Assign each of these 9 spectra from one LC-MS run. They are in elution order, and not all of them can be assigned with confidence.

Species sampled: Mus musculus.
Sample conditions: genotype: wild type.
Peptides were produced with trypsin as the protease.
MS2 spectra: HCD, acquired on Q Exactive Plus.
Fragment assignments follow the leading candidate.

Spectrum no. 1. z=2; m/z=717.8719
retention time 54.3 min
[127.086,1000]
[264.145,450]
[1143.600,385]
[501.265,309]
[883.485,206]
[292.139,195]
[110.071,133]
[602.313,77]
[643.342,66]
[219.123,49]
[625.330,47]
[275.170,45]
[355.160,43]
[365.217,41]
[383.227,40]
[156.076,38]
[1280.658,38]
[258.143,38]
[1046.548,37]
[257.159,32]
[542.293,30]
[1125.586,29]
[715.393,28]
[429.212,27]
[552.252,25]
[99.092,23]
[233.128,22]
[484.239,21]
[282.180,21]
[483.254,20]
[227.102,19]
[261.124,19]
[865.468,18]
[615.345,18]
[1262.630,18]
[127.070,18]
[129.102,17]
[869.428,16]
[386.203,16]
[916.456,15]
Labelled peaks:
y2 275.17
y4 501.27
y5 602.31
y6 715.39
y8 883.49
y9 1046.55
y10 1143.60
y11 1280.66
b2 292.14
b4 552.25
y1-H2O 129.10
y2-H2O 257.16
y2-NH3 258.14
y3-H2O 386.20
y4-H2O 483.25
y4-NH3 484.24
y8-H2O 865.47
y10-H2O 1125.59
b8-H2O 916.46
a1 127.09
a2 264.15
int PE 227.10
int PY-CO 233.13
int PY 261.12
int PAL 282.18
int PEQ 355.16
int PALT 383.23
int PYPA 429.21
int PYPAL 542.29
int PYPALT 643.34
immonium H 110.07
First choice: [Carbamidomethyl]-PHPYPALTPEQK
Confidence: highly likely

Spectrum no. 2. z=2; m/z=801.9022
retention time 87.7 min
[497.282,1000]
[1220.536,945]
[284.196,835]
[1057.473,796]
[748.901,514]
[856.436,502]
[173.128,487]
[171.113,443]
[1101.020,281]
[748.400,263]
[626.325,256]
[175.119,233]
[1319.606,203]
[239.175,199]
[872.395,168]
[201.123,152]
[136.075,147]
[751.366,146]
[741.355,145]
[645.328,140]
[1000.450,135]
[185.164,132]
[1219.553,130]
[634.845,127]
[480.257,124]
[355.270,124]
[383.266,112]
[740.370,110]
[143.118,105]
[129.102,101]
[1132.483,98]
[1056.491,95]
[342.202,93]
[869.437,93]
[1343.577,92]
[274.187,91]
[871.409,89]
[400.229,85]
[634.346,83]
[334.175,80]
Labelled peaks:
y1 175.12
y4 400.23
y5 497.28
y6 626.33
y7 741.36
y8 872.40
y9 1000.45
y10 1057.47
y11 1220.54
y12 1319.61
b2 171.11
b3 284.20
b4 383.27
y5-NH3 480.26
a2 143.12
a4 355.27
immonium Y 136.08
First choice: VALVYGQMN[Deamidated]EPPGAR
Confidence: highly likely
Alternative assignments: VALVYGQ[Deamidated]MNEPPGAR, less likely
Positional isomers that this scan does not fully resolve.

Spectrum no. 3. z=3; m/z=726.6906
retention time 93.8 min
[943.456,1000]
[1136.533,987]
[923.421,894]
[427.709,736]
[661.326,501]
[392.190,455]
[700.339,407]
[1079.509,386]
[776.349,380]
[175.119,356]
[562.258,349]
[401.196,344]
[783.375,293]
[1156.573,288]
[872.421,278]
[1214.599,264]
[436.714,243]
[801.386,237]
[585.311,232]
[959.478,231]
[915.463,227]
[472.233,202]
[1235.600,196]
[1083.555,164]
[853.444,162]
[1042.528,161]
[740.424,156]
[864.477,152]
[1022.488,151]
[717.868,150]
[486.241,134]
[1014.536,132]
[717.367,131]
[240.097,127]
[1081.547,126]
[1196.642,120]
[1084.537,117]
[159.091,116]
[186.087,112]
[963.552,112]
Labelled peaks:
y1 175.12
y5 562.26
y6 661.33
y7 776.35
y8 923.42
y9 1022.49
y10 1079.51
y11 1136.53
y12 1235.60
b5 486.24
b6 585.31
b7 700.34
b8 801.39
b8++ 401.20
b9 872.42
b9++ 436.71
b10 943.46
b10++ 472.23
b11 1042.53
b13 1156.57
b8-H2O 783.38
b8-H2O++ 392.19
b9-H2O++ 427.71
b12-H2O 1081.55
a10 915.46
a11 1014.54
int NA 186.09
First choice: [Carbamidomethyl]-RGTGGVDTAAVGGVFDVSNADR
Confidence: more likely than not

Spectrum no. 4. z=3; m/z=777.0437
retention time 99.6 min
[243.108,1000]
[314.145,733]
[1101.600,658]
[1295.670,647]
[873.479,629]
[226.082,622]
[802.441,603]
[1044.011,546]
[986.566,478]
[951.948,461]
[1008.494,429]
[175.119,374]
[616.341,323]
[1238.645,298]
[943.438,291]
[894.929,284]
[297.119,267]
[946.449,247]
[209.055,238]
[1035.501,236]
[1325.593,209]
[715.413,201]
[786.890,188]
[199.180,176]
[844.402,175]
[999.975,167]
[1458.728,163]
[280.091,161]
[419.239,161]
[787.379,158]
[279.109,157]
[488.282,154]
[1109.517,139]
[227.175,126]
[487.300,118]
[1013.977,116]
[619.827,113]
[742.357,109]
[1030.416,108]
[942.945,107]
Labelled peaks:
y1 175.12
y4 488.28
y5 616.34
y6 715.41
y7 802.44
y8 873.48
y9 986.57
y11 1238.65
y11++ 619.83
y12 1295.67
y13 1458.73
y14++ 786.89
y15++ 844.40
y16++ 894.93
y17++ 951.95
y18++ 1008.49
y19++ 1044.01
b2 243.11
b3 314.15
y17-H2O++ 942.95
y17-NH3++ 943.44
y18-NH3++ 999.98
y19-NH3++ 1035.50
b2-NH3 226.08
b3-NH3 297.12
First choice: NQALNTDNYGHDLASVQALQ[Deamidated]R
Confidence: more likely than not
Alternative assignments: NQALNTDNYGHDLASVQ[Deamidated]ALQR, less likely
Positional isomers that this scan does not fully resolve.

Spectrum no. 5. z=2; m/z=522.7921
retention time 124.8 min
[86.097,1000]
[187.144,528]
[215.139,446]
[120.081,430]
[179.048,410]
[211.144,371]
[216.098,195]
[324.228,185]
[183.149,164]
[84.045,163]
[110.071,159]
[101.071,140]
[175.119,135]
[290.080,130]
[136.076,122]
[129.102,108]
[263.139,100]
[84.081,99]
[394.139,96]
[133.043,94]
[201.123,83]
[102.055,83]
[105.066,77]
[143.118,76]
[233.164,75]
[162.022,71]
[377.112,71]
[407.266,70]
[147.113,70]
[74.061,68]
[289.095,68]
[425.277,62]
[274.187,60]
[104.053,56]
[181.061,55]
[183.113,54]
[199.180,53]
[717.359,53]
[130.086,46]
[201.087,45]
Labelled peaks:
y1 179.05
y3 394.14
y6 717.36
b2 215.14
b4 425.28
y2-H2O 289.10
y2-NH3 290.08
y3-NH3 377.11
b4-H2O 407.27
a1 74.06
a2 187.14
int IS-H2O 183.11
int IP-CO 183.15
int IS 201.12
int IP 211.14
int SQ 216.10
int IIP 324.23
immonium Q-NH3 84.05
immonium L/I 86.10
immonium Q 101.07
immonium C(cam) 133.04
First choice: TIIPLISQC[Carbamidomethyl]
Confidence: almost certain

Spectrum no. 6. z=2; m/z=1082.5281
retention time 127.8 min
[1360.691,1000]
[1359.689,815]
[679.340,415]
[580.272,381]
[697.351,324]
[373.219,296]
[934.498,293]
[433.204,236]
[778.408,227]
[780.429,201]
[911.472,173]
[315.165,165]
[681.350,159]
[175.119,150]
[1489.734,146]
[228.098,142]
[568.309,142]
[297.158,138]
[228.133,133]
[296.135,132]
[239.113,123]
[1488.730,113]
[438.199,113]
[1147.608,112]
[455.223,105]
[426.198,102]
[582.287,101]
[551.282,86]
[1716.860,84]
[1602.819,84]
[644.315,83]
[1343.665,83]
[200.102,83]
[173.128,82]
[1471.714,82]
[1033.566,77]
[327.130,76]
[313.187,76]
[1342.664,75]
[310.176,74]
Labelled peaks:
y1 175.12
b6 679.34
y15-H2O++ 911.47
a3 296.14
First choice: DHALLEEQSKQQSN[Deamidated]EHLR via the M+1 peak
Confidence: less likely
Alternative assignments: DHALLEEQSKQ[Deamidated]QSNEHLR via the M+1 peak, less likely; DHALLEEQSKQQ[Deamidated]SNEHLR via the M+1 peak, less likely; DHALLEEQ[Deamidated]SKQQSNEHLR via the M+1 peak, less likely

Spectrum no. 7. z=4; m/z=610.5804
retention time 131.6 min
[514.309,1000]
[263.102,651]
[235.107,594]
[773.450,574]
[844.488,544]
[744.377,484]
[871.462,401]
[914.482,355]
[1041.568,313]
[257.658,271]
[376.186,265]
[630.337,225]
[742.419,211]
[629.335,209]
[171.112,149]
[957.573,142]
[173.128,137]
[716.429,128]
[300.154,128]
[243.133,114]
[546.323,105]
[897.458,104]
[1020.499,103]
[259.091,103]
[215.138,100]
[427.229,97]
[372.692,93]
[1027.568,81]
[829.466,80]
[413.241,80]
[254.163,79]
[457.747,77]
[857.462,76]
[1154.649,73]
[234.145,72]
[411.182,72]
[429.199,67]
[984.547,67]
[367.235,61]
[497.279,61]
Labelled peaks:
y4 514.31
y4++ 257.66
y5 629.34
y6 742.42
y7 871.46
y8 984.55
y9 1041.57
y10 1154.65
b2 254.16
b5 630.34
b6 744.38
b6++ 372.69
b7 857.46
b8 914.48
b8++ 457.75
b9 1027.57
y4-NH3 497.28
y7-H2O++ 427.23
b8-NH3 897.46
a7 829.47
int LG 171.11
int LE-CO 215.14
int LE 243.13
int EE 259.09
int GLE 300.15
int LGLE 413.24
int GLEE 429.20
First choice: RPFTQNLGLEELGIELDPK[Carbamidomethyl]GR
Confidence: more likely than not

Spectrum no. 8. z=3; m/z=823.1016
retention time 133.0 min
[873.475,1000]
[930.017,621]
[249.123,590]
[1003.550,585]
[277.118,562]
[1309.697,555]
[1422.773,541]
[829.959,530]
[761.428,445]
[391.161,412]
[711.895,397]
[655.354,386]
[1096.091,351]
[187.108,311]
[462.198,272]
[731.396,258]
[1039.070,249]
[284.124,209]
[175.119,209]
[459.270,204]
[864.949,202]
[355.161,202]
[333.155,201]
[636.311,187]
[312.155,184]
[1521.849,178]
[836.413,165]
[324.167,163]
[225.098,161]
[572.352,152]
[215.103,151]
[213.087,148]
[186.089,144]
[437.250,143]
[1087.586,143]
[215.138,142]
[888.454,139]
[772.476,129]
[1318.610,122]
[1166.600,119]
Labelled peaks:
y1 175.12
y4 459.27
y5 572.35
y11 1309.70
y11++ 655.35
y12 1422.77
y12++ 711.90
y13 1521.85
y13++ 761.43
y14++ 829.96
y15++ 873.48
y16++ 930.02
y17++ 1003.55
y18++ 1039.07
y19++ 1096.09
b2 277.12
b3 391.16
b4 462.20
y19-NH3++ 1087.59
a2 249.12
int NA 186.09
int SH 225.10
int SHV 324.17
int NAF 333.16
int LSHV 437.25
First choice: FENAFLSHVISQH[Carbamidomethyl]QSLLGNIR
Confidence: more likely than not

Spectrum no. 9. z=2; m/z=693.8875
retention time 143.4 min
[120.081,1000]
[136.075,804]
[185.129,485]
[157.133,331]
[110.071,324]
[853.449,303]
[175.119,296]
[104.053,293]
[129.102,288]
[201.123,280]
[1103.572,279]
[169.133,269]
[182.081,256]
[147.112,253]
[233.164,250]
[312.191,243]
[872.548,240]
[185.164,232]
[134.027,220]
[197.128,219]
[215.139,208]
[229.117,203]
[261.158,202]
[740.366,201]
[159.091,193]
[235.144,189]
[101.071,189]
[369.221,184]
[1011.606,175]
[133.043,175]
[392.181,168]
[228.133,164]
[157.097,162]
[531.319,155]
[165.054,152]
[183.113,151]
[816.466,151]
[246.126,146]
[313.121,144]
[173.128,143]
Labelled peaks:
y1 147.11
y5 531.32
y7 816.47
y10 1103.57
b2 185.13
y1-H2O 129.10
b7-NH3 740.37
a2 157.13
immonium W 159.09
First choice: ALVSAQ[Deamidated]WVAEALK
Confidence: more likely than not